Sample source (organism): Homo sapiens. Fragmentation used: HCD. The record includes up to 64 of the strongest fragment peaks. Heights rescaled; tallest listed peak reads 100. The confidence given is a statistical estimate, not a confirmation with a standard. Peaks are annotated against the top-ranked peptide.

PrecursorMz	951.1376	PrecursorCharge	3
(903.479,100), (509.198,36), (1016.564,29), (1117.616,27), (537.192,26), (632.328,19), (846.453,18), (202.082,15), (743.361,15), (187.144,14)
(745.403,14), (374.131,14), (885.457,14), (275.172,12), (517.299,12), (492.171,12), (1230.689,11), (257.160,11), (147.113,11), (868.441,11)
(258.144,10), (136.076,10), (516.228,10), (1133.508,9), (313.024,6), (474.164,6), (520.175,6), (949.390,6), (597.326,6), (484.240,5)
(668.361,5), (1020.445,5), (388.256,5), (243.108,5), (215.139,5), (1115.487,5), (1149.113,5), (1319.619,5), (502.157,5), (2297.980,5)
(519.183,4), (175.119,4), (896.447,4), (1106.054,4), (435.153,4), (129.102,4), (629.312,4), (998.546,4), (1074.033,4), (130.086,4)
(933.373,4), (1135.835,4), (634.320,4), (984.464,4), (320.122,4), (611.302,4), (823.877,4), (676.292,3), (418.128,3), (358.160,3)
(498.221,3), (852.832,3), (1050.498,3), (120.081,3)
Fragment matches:
y8: 903.479
a5: 509.198
y9: 1016.564
y10: 1117.616
b5: 537.192
y5: 632.328
y7: 846.453
b2: 202.082
int TL-CO: 187.144
y6: 745.403
b4: 374.131
y8-H2O: 885.457
y2: 275.172
y4: 517.299
y11: 1230.689
y2-H2O: 257.160
y1: 147.113
y2-NH3: 258.144
imm. Y: 136.076
b11: 1133.508
b5-NH3: 520.175
b9: 949.390
int PDSLAL: 597.326
int PDSLA: 484.240
y3: 388.256
int TL: 215.139
b11-H2O: 1115.487
y22-NH3 2+: 1149.113
b5-H2O: 519.183
y1-H2O: 129.102
y9-H2O: 998.546
y1-NH3: 130.086
int IDE: 358.160
Matches:
1. NSDGYPDSLALANNSTLTIGTIDEIQK picked at isotope +1 0.85
PTMs: none
Monoisotopic mass: 2849.3931 Da
Intensity explained: 75%
Organism: Homo sapiens
Order taken from the database: N1-S2, D3-G4, P6-L9, A10-L11, A12-T16